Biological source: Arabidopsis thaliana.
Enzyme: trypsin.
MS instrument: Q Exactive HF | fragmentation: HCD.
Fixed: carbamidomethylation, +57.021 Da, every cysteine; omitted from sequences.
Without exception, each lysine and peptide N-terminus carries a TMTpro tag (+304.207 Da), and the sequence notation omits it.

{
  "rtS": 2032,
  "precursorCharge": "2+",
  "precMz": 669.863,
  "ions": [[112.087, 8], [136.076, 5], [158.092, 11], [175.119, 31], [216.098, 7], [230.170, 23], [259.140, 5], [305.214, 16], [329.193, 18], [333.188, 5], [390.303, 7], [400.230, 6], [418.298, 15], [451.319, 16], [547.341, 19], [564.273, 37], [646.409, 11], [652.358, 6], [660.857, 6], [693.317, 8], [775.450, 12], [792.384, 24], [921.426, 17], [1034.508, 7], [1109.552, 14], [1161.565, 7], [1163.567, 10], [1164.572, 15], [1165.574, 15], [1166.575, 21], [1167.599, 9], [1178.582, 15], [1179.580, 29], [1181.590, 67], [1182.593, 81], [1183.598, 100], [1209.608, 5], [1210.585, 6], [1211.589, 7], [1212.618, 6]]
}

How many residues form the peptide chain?
It has 10 residues.

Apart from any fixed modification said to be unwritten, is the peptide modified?
None.

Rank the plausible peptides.
- LEVEGSSGTR [99%]

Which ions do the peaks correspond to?
- y6, 564.273
- y1, 175.119
- y8, 792.384
- b2, 547.341
- y9, 921.426
- intact tag, 305.214
- b1, 418.298
- b4, 775.450
- b3, 646.409
- y1-17, 158.092
- y7, 693.317
- imm(R-17), 112.087
- a1, 390.303
- prec-18(2+), 660.857
- y3, 333.188
- y2-17, 259.140

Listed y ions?
y1, y3, y6, y7, y8 and y9.